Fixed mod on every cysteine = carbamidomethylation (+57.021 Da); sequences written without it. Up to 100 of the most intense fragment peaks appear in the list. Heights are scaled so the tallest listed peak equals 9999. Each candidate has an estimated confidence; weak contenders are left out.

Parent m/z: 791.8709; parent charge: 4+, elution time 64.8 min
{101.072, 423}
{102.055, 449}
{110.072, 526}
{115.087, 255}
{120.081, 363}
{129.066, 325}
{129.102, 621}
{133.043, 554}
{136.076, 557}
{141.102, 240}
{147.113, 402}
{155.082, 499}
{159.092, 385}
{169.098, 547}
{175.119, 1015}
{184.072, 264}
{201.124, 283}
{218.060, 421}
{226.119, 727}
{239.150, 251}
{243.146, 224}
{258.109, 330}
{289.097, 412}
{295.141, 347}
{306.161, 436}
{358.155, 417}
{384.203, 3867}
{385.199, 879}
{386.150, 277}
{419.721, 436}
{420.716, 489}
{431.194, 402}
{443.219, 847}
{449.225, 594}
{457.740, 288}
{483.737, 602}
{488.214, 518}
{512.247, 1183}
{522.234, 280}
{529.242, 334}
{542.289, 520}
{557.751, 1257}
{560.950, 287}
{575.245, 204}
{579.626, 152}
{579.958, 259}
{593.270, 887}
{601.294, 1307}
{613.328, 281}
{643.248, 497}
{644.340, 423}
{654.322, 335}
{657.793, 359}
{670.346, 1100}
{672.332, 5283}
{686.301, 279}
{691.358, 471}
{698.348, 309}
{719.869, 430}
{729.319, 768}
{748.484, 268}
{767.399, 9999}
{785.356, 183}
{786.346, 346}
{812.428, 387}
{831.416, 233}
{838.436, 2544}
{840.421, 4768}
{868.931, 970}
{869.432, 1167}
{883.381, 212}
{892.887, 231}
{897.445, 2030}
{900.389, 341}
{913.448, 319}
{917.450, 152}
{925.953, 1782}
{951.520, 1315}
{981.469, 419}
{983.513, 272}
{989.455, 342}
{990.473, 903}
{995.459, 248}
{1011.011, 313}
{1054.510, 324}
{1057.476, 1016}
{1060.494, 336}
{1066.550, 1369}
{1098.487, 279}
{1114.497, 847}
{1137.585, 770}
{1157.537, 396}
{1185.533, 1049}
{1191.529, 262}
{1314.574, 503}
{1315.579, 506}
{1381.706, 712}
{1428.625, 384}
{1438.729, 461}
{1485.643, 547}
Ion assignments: internal-AG-CO 101.07 | immonium E 102.06 | immonium H 110.07 | immonium F 120.08 | internal-AG 129.07 | immonium C(cam) 133.04 | internal-AP-CO 141.10 | internal-GP 155.08 | internal-AP 169.10 | y1 175.12 | internal-GC 218.06 | internal-PAG 226.12 | b2-NH3 239.15 | internal-GAE 258.11 | internal-AGC 289.10 | y2 306.16 | y7^2+ 384.20 | b7^2+ 385.20 | internal-PAGC 386.15 | y8^2+ 419.72 | b8^2+ 420.72 | internal-PFAD 431.19 | y3 443.22 | b9^2+ 449.23 | b10^2+ 529.24 | y4 542.29 | b11^2+ 557.75 | y18^3+ 579.63 | y18^3+ 13C 579.96 | b12^2+ 593.27 | b5 601.29 | y5 613.33 | a6 644.34 | b6-H2O 654.32 | b13^2+ 657.79 | y6 670.35 | b6 672.33 | b14^2+ 686.30 | y13^2+ 691.36 | y14^2+ 719.87 | y7 767.40 | a8 812.43 | y17-H2O^2+ 831.42 | y8 838.44 | b8 840.42 | y18^2+ 868.93 | y18^2+ 13C 869.43 | b20-H2O^2+ 883.38 | b9 897.45 | y20^2+ 925.95 | y9 951.52 | y21-H2O^2+ 981.47 | y21^2+ 990.47 | y23^2+ 1054.51 | b10 1057.48 | y10 1066.55 | b11 1114.50 | y11 1137.59 | a12 1157.54 | b12 1185.53 | b13 1314.57 | b13 13C 1315.58 | y13 1381.71 | b15 1428.63 | y14 1438.73 | b16 1485.64
Peptide call: VRSEEAPAGCGAEGGGPGSGPFADLAPGAVHMR
Confidence in the match: 99%
Explained intensity: 84%; Protein match: Ribonuclease P protein subunit p25 (RPP25, Q9BUL9); Protein's organism: Homo sapiens; Residues whose order the peaks leave open: V1-E5, P17-S19, P21-F22

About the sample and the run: The sample derives from Homo sapiens. The proteins were cleaved with trypsin. Fragmentation = HCD.